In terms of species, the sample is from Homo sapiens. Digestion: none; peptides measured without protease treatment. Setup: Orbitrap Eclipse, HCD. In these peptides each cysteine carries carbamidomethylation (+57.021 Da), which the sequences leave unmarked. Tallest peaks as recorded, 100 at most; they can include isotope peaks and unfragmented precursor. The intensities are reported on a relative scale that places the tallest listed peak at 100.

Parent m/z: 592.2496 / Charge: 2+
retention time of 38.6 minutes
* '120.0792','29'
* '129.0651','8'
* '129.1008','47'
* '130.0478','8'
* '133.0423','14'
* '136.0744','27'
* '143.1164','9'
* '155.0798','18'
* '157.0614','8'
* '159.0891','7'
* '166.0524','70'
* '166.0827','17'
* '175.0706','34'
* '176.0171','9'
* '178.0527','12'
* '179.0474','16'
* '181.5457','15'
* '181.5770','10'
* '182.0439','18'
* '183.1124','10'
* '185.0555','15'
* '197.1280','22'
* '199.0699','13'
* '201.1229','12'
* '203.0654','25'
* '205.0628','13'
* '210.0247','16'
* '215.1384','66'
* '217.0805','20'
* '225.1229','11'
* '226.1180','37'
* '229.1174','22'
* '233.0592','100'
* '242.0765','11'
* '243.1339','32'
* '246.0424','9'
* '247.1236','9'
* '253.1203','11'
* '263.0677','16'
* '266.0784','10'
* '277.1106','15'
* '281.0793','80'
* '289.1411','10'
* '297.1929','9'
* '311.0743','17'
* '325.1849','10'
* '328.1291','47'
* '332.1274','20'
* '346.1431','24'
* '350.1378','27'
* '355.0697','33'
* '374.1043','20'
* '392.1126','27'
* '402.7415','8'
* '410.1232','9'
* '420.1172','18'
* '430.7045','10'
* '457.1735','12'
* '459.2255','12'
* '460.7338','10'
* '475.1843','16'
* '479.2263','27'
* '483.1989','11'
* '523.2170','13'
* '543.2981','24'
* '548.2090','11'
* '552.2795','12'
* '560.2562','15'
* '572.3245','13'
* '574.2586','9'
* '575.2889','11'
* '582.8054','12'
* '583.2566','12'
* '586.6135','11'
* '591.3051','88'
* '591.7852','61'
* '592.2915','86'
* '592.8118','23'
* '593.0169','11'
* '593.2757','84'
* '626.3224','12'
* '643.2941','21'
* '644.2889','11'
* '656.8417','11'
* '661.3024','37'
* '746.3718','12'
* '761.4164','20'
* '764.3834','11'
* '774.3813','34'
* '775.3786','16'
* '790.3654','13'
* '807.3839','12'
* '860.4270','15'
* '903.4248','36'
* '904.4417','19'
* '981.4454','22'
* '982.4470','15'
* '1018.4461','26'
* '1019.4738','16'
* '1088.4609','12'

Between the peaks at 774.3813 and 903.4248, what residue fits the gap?
Delta = 129.0435; match: glutamate (E) (residue mass 129.0426).

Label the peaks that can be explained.
- 166.0524: y1 +M[Oxidation]
- 281.0793: y2 +D
- 410.1232: y3 +E
- 764.3834: y6 +KLL
- 981.4454: y8 +GC
- 203.0654: b2 +DS
- 420.1172: b4 +GC
- 548.2090: b5 +K
- 661.3024: b6 +L
- 774.3813: b7 +L
- 903.4248: b8 +E
- 1018.4461: b9 +D
- 217.0805: y2-64
- 263.0677: y2-18
- 392.1126: y3-18
- 746.3718: y6-18
- 185.0555: b2-18
- 242.0765: b3-18
- 643.2941: b6-18
- 175.0706: a2
- 133.0423: Imm-C(cam)
- 775.3786: b7 isotope
- 982.4470: y8 isotope

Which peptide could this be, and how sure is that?
DSGCKLLEDM[Oxidation]
Match probability: 99%

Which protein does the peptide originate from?
Mammaglobin-B (SCGB2A1, O75556), residues 19 to 28.

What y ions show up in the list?
y1, y2, y3, y6 and y8.

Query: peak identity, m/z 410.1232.
At m/z 410.1232 the ion is y3, which denotes the last 3 residues (EDM), charge 1+.

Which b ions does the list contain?
b2, b4, b5, b6, b7, b8 and b9.